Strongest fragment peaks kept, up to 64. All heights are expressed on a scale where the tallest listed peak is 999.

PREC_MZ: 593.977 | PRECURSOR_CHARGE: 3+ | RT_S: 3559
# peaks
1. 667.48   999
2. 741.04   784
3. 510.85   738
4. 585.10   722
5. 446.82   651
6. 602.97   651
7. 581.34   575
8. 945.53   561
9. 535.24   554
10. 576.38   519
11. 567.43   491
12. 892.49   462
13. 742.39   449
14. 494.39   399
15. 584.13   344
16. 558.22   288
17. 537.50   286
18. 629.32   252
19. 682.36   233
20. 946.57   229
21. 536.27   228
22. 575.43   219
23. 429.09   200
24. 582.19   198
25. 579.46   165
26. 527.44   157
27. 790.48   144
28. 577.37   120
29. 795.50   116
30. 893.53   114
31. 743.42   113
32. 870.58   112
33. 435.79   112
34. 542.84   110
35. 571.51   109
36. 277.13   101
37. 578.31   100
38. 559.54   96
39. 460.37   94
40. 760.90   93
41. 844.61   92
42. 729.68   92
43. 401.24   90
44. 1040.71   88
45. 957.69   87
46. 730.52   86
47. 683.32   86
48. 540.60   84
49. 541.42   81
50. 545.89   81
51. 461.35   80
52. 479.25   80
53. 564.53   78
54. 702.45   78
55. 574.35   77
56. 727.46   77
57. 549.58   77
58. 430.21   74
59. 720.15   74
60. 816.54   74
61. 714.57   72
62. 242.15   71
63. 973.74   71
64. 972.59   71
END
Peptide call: EAVFEAIKPLGEDYAK
ID confidence: 0.99
Mods: none
Monoisotopic mass: 1778.9091 Da
Bonds covered: 9 of 15
Taxon: Butyrivibrio fibrisolvens
Neutral mass: 1778.909 Da
Labelled peaks:
b8-H2O++: 435.79
y8++: 446.82
y4-NH3: 479.25
y13+++: 494.39
y9++: 510.85
y14+++: 527.44
b5-H2O or y10-H2O++: 558.22
y10++: 567.43
b5: 576.38
b5 isotope: 577.37
y11++: 602.97
b6-H2O: 629.32
y12++: 667.48
y6: 682.36
y6 isotope: 683.32
y13++: 741.04
b7-H2O: 742.39
b7-H2O isotope: 743.42
y14++: 790.48
y7: 795.50
y8: 892.49
y8 isotope: 893.53

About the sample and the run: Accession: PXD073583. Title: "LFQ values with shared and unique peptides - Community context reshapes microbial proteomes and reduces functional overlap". Proteins were digested with trypsin. Frag. method: CID. Fragment m/z values are accurate only to about 0.5.